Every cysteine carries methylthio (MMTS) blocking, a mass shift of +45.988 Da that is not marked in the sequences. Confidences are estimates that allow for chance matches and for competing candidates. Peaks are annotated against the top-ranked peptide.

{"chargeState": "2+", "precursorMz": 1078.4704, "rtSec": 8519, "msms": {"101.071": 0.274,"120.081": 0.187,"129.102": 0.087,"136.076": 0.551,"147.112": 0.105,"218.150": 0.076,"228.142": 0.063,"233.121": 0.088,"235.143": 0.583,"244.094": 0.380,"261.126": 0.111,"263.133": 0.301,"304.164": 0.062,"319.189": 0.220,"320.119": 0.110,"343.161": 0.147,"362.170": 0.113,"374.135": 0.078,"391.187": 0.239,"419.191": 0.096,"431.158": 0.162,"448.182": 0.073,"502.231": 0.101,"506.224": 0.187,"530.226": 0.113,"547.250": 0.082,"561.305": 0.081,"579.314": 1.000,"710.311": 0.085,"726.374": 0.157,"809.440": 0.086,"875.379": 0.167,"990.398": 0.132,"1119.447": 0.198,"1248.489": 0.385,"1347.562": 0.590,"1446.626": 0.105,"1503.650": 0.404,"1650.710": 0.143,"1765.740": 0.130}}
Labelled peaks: 147.112 y1 | 218.150 y2 | 579.314 y5 | 726.374 y6 | 875.379 y7 | 990.398 y8 | 1119.447 y9 | 1248.489 y10 | 1347.562 y11 | 1446.626 y12 | 1503.650 y13 | 1650.710 y14 | 1765.740 y15 | 506.224 b4 | 710.311 b6 | 129.102 y1-H2O | 561.305 y5-H2O | 235.143 a2 | 244.094 internal QD | 304.164 internal FGV | 343.161 internal VQD | 362.170 internal PYT | 419.191 internal DFGV | 448.182 internal QDFG | 101.071 imm. Q | 120.081 imm. F | 136.076 imm. Y
Peptide call: YVQDFGVVEEDCFPYTAK [0.99]
Modifications: only the fixed ones
Chemical formula: C98H138N20O31S2
Calculated mass: 2154.9278 Da
Explained intensity: 79%
Backbone bonds with an ion: 13 of 17
Organism: Gallus gallus
Residues whose order the peaks leave open: Y1-Q3, P14-T16

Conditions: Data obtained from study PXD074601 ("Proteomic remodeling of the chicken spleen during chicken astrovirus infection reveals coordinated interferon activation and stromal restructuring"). This sample is of Gallus gallus origin. Protein digestion was performed with trypsin. The instrument used was Q Exactive.